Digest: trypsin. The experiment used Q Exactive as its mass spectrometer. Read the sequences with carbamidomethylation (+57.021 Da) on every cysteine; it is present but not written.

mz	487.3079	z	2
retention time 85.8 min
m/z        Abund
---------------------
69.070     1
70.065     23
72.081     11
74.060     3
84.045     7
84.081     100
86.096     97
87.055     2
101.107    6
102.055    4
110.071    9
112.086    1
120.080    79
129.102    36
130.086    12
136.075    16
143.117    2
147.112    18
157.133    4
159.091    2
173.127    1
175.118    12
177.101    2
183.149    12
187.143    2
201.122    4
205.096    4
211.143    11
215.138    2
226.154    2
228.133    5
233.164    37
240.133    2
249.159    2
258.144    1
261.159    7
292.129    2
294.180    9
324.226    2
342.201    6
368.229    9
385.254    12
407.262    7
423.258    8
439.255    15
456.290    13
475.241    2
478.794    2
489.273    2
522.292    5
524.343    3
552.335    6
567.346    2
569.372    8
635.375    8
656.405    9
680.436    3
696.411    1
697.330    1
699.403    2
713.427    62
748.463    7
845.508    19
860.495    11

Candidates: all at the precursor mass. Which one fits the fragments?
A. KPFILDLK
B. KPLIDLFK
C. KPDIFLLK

B, i.e. KPLIDLFK. Series b and y, matched ions: 5 for A, 11 for B and 5 for C.

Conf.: secure
Ion assignments: y(1) (147.112) | y(2) (294.180) | y(3) (407.262) | y(4) (522.292) | y(5) (635.375) | y(6) (748.463) | y(7) (845.508) | y(7) 2+ (423.258) | b(2) (226.154) | b(5) (567.346) | b(6) (680.436) | y(1)-H2O (129.102) | y(1)-NH3 (130.086) | a(1) (101.107) | prec-NH3 2+ (478.794) | internal PLI (324.226) | internal LID (342.201) | internal PLID (439.255) | internal PLIDL (552.335) | internal PLIDLF (699.403) | imm. P (70.065) | imm. K-NH3 (84.081) | imm. L/I (86.096) | imm. F (120.080)
Another precursor seems to contribute: LFGSLAPLR (2+), giving y(1) (175.118) | b(2) (261.159) | y(3) (385.254) | y(4) (456.290) | y(5) (569.372) | y(6) (656.405) | y(7) (713.427) | y(8) (860.495)